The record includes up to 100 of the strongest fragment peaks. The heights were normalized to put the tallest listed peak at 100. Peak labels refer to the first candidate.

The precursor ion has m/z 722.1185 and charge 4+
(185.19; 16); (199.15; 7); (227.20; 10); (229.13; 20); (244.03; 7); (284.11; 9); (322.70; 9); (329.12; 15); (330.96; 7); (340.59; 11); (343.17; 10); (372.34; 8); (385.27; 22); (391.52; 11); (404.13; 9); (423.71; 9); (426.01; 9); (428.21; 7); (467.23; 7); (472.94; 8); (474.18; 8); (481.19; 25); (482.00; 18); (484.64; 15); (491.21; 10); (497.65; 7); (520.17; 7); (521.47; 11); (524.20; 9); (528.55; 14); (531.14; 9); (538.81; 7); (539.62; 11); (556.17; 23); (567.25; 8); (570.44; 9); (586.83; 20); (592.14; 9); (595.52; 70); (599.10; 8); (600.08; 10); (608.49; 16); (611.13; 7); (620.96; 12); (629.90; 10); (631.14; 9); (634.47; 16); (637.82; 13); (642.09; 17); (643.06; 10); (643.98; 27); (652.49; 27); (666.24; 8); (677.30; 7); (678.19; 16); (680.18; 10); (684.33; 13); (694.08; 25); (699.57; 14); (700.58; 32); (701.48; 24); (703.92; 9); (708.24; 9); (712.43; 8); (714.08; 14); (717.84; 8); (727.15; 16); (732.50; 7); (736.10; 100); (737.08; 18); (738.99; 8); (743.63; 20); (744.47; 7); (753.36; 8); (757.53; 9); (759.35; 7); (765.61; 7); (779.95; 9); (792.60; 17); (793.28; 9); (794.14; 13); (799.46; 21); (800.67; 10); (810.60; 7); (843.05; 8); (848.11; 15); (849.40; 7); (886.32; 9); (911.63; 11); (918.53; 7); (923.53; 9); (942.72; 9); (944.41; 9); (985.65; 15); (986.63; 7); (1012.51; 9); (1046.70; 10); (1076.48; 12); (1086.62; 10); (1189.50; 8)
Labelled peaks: 185.19 (b2), 385.27 (y3), 428.21 (a4), 570.44 (y5), 595.52 (b10^2+), 608.49 (y10^2+), 684.33 (y6), 700.58 (y12^2+), 717.84 (precursor-H2O^4+), 732.50 (b6), 736.10 (y13^2+), 792.60 (y14^2+), 799.46 (y7), 849.40 (y15^2+), 944.41 (b8-NH3), 985.65 (y8), 986.63 (y8 13C), 1086.62 (y9), 1189.50 (b10)
Putative peptide: IADRM[Oxidation]EDNLDLIALAETWDNGKPIR, probability 0.99
PTMs: oxidation on M5 | Elemental formula: C124H201N35O42S | Calculated monoisotopic mass: 2884.4389 Da | Precursor mass error: +2.1 ppm | Share of listed intensity explained: 30% | Bonds covered: 13 of 24 | Protein's organism: Methylorubrum extorquens

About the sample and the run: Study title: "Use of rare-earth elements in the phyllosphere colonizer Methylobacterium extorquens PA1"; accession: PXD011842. This one is from Methylorubrum extorquens PA1. Recorded for this sample: strain: PA1; material: bacterial cells. The protein sample was treated with trypsin for digestion. The fragmentation method was HCD, and the measurements were made on Orbitrap Fusion. Fragments were measured at unit resolution, so match them within 0.5 m/z.